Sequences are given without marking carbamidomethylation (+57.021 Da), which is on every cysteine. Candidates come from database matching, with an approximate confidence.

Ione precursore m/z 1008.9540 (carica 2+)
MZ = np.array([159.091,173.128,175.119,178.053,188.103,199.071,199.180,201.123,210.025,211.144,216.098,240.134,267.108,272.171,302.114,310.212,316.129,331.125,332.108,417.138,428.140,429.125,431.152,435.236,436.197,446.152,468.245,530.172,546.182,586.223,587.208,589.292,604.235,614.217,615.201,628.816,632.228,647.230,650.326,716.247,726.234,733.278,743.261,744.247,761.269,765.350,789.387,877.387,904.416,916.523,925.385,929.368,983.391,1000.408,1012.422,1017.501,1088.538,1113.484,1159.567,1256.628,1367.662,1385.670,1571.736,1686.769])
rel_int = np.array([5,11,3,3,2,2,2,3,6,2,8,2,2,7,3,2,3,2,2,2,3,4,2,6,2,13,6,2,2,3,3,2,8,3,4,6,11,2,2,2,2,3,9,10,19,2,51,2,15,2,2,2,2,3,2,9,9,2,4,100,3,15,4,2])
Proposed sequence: NTDDWEPAALDPQEYPR
Confidence: 99%
Competing matches: -
Precursor error: +3.6 ppm
Backbone bonds with an ion: 13 of 16
From protein: Zinc finger protein 689 (ZNF689, Q96CS4)
Stretches of unproven order: N1-T2, P12-E14
Assigned peaks: 159.09 is imm. W; 175.12 is y1; 188.10 is a2; 199.07 is b2-NH3; 216.10 is b2; 240.13 is internal PAA; 272.17 is y2; 302.11 is internal DW; 316.13 is internal WE; 331.13 is b3; 332.11 is internal TDD; 417.14 is internal DDW; 428.14 is b4-H2O; 429.13 is b4-NH3; 435.24 is y3; 446.15 is b4; 468.25 is internal PAALD; 546.18 is internal DDWE; 604.24 is a5; 614.22 is b5-H2O; 615.20 is b5-NH3; 628.82 is y11++; 632.23 is b5; 733.28 is a6; 743.26 is b6-H2O; 744.25 is b6-NH3; 761.27 is b6; 789.39 is y6; 904.42 is y7; 929.37 is b8; 1000.41 is b9; 1017.50 is y8; 1088.54 is y9; 1113.48 is b10; 1159.57 is y10; 1256.63 is y11; 1367.66 is y12-H2O; 1385.67 is y12; 1571.74 is y13; 1686.77 is y14

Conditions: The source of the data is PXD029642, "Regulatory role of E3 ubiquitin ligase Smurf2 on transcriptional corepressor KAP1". The biological material was derived from Homo sapiens. The sample: strain: HEK293T; material: cells; genotype: FLAG-KAP1 overexpression. enzyme=trypsin. Acquisition details: instrument Q Exactive, fragmentation HCD.